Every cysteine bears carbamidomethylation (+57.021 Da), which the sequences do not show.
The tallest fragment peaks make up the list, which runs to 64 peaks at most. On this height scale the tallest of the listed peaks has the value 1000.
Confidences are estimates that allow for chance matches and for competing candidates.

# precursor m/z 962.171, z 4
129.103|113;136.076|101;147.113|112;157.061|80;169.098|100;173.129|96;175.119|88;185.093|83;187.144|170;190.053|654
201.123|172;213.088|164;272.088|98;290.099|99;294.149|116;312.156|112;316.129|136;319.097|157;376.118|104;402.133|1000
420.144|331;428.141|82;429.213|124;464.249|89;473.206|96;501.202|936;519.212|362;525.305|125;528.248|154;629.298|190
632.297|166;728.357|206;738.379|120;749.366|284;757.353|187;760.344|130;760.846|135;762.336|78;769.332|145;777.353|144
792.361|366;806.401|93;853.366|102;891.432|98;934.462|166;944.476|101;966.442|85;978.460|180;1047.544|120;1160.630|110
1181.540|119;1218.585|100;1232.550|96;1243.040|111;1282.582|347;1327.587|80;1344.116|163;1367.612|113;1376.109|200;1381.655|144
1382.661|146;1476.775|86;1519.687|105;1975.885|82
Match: [+42.0106]-M[+15.9949]ETVISSDSSPAVENEHPQETPESNNSVYTSFM[+15.9949]K, probability 0.90
Mods: acetylation on the N-terminus, oxidation on M1 and oxidation on M33; Formula: C160H245N41O65S2; Monoisotopic mass: 3844.6568 Da; Explained intensity: 62%
Peak labels: 129.103 y1-H2O, 136.076 immonium Y, 147.113 y1, 169.098 internal PA, 173.129 internal TV-CO, 185.093 internal SP, 190.053 b1, 201.123 internal TV, 272.088 internal SSD-H2O, 290.099 internal SSD, 294.149 y2, 319.097 b2, 402.133 b3-H2O, 420.144 b3, 464.249 y4-CH4SO, 501.202 b4-H2O, 519.212 b4, 528.248 y4, 629.298 y5, 632.297 b5, 728.357 y6-CH4SO, 760.344 y13++, 760.846 y13++ iso1, 792.361 y6, 891.432 y7, 978.460 y8, 1327.587 y23++, 1344.116 y24-CH4SO++, 1367.612 y24-NH3++, 1376.109 y24++, 1519.687 y13

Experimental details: The biological source of the sample is Homo sapiens. Experimental condition: strain: MOLM-14; material: cells; genotype: NRAS G12C; extract: multiplexed kinase inhibitor bead enrichment. Enzyme used for proteolysis: trypsin. Note that the data were acquired on Q Exactive HF with HCD fragmentation.